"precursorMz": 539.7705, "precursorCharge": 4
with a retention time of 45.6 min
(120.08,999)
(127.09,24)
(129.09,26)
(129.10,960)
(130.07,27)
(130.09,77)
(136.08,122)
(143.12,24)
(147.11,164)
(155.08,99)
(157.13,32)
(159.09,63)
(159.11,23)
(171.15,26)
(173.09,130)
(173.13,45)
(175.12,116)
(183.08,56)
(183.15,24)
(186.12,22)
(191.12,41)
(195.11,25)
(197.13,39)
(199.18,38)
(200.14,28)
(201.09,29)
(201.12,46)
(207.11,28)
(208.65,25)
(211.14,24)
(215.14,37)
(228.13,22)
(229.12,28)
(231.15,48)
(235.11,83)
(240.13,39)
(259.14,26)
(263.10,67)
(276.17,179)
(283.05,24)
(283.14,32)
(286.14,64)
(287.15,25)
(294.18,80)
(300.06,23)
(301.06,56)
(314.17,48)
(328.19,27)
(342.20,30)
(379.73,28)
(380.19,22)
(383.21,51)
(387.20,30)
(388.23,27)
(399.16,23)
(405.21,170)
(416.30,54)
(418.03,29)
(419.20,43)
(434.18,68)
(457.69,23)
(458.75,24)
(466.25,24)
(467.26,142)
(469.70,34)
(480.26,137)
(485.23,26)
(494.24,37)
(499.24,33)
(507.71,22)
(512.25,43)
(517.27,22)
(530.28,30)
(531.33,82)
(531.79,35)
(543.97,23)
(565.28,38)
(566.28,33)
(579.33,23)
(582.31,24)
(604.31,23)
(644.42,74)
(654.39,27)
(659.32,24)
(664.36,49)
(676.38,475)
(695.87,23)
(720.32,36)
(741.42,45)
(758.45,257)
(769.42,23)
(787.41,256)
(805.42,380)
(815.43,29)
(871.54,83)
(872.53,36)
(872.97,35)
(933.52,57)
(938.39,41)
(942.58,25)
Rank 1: EAFDFRPGM[Oxidation]M[Oxidation]AINLDLKR
Chance of being right: 99%
Elemental formula: C94H150N26O28S2
Theoretical neutral mass: 2155.0554 Da
Mass error: -1.2 ppm
Backbone bonds with an ion: 9 of 17
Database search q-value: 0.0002
Protein: S-adenosylmethionine synthase 3 (METK3, Q9SJL8)
Position in protein: 339-356
Precursor neutral mass: 2155.053 Da
Stretches of unproven order: E1-A2, F3-R6, P7-M10, L16-K17
Peak annotations: 175.12 y1, 416.30 y3, 208.65 y3^2+, 531.33 y4, 644.42 y5, 758.45 y6, 379.73 y6^2+, 871.54 y7, 942.58 y8, 695.87 y12^2+, 201.09 b2, 200.14 y3-NH3^2+, 741.42 y6-NH3, 183.08 b2-H2O, 173.09 a2, 342.20 internal LDL, 419.20 internal DFR, 566.28 internal FDFR, 120.08 imm(F)

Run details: The sample was sourced from Arabidopsis thaliana. Protein cleavage by trypsin. Instrument = Orbitrap Exploris 480; fragmentation = HCD.